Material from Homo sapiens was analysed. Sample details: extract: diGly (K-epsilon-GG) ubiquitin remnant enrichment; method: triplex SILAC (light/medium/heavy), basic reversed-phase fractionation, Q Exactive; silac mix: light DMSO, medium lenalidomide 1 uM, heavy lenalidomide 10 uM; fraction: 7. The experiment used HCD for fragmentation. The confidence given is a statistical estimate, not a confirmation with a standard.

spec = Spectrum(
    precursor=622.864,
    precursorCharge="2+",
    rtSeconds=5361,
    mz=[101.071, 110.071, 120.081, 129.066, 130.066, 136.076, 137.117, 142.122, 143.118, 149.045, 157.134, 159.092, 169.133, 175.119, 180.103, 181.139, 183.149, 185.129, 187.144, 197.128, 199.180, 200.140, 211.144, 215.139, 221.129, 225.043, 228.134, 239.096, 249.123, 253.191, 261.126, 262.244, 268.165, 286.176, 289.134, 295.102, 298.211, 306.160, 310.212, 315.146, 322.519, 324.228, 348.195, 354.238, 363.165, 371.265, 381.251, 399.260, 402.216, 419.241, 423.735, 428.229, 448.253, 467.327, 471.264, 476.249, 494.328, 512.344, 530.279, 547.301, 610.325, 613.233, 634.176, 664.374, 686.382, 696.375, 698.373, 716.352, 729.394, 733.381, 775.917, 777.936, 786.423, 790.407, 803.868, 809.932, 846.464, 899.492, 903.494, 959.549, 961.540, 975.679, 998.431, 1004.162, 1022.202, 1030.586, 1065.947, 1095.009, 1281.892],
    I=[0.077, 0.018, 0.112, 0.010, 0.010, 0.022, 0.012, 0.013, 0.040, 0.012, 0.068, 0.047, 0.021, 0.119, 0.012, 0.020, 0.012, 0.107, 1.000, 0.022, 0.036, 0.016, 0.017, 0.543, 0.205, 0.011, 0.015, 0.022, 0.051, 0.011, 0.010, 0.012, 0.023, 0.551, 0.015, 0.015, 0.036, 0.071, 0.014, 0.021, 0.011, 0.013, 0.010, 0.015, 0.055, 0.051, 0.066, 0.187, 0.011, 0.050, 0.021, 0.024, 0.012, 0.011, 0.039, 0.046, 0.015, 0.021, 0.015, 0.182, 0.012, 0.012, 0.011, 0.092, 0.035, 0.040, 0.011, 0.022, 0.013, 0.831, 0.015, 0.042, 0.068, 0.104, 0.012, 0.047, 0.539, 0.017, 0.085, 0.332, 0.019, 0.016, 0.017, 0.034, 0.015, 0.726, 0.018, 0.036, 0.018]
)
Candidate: TLALIWQLMR [very high]
Modified residues: none
Explained intensity: 77%
Protein match: Plastin-2 (LCP1, P13796)
Residues: 491-500
Taxon: Homo sapiens
Measured neutral mass: 1243.713 Da
Order not shown by the fragments: T1-L2
Annotation:
- a2+, 187.144
- y5+, 733.381
- y8+, 1030.586
- b3+, 286.176
- b2+, 215.139
- y6+, 846.464
- y7+, 959.549
- b4+, 399.260
- y4+, 547.301
- y1+, 175.119
- LA internal, 185.129
- imm. Q, 101.071
- y2+, 306.160
- LA-CO internal, 157.134
- b4-H2O+, 381.251
- a4+, 371.265
- y3+, 419.241
- imm. W, 159.092
- LAL internal, 298.211
- IWQ internal, 428.229
- b3-H2O+, 268.165
- b2-H2O+, 197.128
- y5-NH3+, 716.352
- y6++, 423.735
- WQ internal, 315.146
- b5+, 512.344
- y2-NH3+, 289.134
- b5-H2O+, 494.328
- y4-NH3+, 530.279
- y3-NH3+, 402.216